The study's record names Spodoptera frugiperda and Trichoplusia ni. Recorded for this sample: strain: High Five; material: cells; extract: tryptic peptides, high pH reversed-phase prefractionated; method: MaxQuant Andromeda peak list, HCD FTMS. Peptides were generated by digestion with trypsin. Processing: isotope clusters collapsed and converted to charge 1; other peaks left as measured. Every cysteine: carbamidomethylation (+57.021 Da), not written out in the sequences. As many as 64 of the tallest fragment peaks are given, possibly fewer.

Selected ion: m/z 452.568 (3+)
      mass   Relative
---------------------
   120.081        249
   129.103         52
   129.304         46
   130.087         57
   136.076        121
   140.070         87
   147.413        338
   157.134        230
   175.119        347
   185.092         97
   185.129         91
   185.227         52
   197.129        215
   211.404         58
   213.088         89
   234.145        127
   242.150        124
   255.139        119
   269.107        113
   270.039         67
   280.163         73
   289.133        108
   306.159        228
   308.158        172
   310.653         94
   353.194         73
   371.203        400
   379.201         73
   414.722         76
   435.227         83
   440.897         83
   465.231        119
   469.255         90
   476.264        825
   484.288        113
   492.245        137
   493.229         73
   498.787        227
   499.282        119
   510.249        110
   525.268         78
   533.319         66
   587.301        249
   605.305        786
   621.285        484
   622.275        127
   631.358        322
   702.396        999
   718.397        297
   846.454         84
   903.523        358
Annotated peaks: y1 at 175.12 | b2 at 242.15 | int(MH) at 269.11 | y2-NH3 at 289.13 | y2 at 306.16 | b5-H2O++ at 310.65 | y7-H2O++ at 414.72 | y4 at 476.26 | b4-H2O at 492.25 | b4-NH3 at 493.23 | b4 at 510.25 | y5-H2O at 587.30 | y5 at 605.31 | b5-NH3 at 621.29 | y6 at 718.40 | y7 at 846.45
Interpretation: QLMHQLEGLMR - 99%
Modifications: none | Explained intensity: 42% | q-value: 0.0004 | Protein match: Dystrobrevin (LOC113494220, A0A7E5VIX4) | Location: 514-524 | Species: Trichoplusia ni | Order not shown by the fragments: Q1-L2, M3-H4, G8-L9